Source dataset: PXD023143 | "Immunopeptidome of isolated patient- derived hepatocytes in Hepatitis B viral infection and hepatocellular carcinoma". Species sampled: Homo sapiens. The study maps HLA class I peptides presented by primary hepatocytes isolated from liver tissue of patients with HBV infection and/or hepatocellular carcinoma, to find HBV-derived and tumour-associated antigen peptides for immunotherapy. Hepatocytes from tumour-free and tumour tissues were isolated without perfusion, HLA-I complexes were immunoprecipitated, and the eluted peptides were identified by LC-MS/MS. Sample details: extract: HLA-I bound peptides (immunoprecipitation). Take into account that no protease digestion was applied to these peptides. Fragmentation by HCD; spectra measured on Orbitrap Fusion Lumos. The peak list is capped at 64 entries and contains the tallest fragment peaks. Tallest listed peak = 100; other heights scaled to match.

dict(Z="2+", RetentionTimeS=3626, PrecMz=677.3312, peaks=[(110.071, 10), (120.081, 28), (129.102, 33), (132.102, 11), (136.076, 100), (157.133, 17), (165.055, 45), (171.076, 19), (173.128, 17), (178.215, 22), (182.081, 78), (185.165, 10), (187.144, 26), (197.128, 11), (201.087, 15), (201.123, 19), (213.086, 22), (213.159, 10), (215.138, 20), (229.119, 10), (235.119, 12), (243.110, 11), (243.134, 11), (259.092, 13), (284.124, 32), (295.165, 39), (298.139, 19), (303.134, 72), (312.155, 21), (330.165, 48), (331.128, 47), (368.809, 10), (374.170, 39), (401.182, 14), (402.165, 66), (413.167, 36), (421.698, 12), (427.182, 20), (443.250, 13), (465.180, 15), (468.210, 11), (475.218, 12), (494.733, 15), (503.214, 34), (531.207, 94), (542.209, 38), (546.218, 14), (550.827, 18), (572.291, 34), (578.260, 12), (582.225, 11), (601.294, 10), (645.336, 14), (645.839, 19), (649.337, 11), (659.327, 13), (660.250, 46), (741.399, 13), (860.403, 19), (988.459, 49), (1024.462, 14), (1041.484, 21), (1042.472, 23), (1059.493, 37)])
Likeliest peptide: LTDIESSNQALY (prob. 99%)
Mods: none | Molecular formula: C58H92N14O23 | Calculated monoisotopic mass: 1352.6460 Da | Precursor error: +1.4 ppm | Intensity explained: 33% | Bond coverage: 9 of 11 | From protein: Gamma-secretase-activating protein (GSAP, A4D1B5) | Taxon: Homo sapiens | Neutral mass: 1352.648 Da
Ion assignments: {"136.08": "Y immonium", "182.08": "y1+", "187.14": "a2+", "197.13": "b2-H2O+", "215.14": "b2+", "295.17": "y2+", "312.16": "b3-H2O+", "330.17": "b3+", "443.25": "b4+", "572.29": "b5+", "659.33": "b6+", "860.40": "b8+", "988.46": "b9+", "1041.48": "b10-H2O+", "1042.47": "b10-NH3+", "1059.49": "b10+"}